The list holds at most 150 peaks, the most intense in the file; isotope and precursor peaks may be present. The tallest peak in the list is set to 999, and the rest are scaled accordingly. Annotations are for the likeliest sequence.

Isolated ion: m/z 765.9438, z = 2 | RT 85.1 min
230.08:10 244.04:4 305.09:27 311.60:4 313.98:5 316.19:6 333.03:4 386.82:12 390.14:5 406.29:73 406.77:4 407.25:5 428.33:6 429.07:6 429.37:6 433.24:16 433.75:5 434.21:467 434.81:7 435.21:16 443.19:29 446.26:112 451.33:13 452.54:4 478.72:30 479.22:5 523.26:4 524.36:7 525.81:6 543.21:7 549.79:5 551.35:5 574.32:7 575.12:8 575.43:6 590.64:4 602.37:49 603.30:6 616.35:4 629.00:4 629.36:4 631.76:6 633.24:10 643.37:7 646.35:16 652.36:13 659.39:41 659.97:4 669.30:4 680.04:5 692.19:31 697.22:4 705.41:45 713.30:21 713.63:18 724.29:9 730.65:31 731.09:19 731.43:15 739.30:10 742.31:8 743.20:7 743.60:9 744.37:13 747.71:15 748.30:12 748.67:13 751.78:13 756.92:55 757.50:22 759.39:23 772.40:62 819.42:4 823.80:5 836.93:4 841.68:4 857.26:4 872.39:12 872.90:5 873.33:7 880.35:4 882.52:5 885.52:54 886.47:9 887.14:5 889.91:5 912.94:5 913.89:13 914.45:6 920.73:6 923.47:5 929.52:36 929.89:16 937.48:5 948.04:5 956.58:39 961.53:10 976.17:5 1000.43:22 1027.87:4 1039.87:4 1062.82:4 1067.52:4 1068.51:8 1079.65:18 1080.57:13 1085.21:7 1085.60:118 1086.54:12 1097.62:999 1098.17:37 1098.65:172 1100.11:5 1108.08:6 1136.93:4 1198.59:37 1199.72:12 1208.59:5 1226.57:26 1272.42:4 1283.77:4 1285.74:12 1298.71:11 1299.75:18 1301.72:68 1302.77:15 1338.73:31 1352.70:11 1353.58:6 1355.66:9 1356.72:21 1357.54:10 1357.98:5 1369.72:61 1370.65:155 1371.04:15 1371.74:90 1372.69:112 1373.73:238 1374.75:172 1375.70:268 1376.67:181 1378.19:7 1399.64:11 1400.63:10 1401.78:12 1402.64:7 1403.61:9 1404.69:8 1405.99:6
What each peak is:
406.29 → a1
434.21 → b1
446.26 → y4
602.37 → b3
603.30 → b3 13C
659.39 → b4
756.92 → precursor-H2O^2
759.39 → y7
772.40 → b5
885.52 → b6
886.47 → b6 13C
929.52 → y9
956.58 → b7
1000.43 → y10
1085.60 → b8
1086.54 → b8 13C
1097.62 → y11
1198.59 → b9
1199.72 → b9 13C
1338.73 → b11-H2O
1356.72 → b11
1357.54 → b11 13C
Proposed peptides: {"[TMTpro]-EPAGLLAELSAR": "99%"}
Modifications: a TMTpro tag on the N-terminus
Theoretical neutral mass: 1529.8738 Da
Backbone bonds with an ion: 10 of 11
Measured neutral mass: 1529.873 Da

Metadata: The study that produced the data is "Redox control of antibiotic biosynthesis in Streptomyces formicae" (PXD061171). Sample: Streptomyces formicae. The sample: material: whole-cell biomass; medium: SFM agar; time: 5 days growth. The proteins underwent trypsin digestion. Acquisition details: instrument Orbitrap Eclipse, fragmentation CID. Fragments were measured at unit resolution, so match them within 0.5 m/z.